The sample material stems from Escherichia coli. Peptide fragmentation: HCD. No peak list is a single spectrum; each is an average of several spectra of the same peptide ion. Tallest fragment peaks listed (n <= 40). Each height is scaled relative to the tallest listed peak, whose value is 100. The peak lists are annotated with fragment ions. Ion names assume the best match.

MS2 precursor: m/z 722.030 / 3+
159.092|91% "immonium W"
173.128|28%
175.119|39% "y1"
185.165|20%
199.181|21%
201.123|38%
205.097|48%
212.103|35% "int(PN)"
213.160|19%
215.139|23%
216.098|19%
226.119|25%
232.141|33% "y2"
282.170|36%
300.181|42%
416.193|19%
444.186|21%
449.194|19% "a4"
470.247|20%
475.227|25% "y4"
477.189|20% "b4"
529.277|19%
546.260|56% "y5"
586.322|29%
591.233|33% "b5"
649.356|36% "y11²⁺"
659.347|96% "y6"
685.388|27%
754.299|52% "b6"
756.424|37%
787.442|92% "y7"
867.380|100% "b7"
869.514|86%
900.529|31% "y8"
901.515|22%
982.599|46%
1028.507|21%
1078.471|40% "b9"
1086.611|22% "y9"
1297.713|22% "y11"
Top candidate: C(pyrocam)PVHNYIPNWLKLANEGR (0.99)
PTMs: cyclised carbamidomethylation on C1; Calculated mass: 2163.0684 Da; Share of listed intensity explained: 56%; Protein's organism: Escherichia coli